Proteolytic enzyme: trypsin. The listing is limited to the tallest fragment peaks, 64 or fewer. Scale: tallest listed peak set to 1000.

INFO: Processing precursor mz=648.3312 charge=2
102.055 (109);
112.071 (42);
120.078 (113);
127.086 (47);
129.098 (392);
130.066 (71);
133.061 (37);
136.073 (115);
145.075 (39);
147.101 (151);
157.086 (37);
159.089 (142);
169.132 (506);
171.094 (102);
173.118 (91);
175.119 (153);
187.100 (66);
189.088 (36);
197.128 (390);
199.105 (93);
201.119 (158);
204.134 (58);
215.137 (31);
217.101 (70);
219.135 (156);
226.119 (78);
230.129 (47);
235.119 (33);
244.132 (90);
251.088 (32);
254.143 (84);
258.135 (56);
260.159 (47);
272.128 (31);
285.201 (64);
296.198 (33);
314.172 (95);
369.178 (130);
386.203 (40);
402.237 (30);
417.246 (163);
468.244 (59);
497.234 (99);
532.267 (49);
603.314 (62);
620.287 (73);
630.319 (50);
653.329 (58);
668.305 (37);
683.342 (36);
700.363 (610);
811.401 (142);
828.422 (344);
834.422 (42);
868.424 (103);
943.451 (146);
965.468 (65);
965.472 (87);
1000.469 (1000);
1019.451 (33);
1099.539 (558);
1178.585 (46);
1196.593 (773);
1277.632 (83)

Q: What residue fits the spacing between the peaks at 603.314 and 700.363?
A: Taking the difference yields 97.049, in agreement with proline (P), residue mass 97.053.

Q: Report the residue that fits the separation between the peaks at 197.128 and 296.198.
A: The observed gap, 99.070, agrees with the residue mass of valine (V), 99.068.

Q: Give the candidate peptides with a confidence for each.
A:
1) VPVGDQPADIER (0.99)

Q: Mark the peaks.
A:
102.06  Imm-E
169.13  a2
175.12  y1
197.13  b2
226.12  int. QP
296.20  b3
369.18  int. PVGD
417.25  y3
468.24  b5
497.23  int. PVGDQ
603.31  y5
683.34  y6-NH3
700.36  y6
811.40  y7-NH3
828.42  y7
943.45  y8
1000.47  y9
1099.54  y10
1178.59  y11-H2O
1196.59  y11

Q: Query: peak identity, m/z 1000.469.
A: mz=1000.469; ion=y9; description=the last 9 residues (GDQPADIER), charge 1+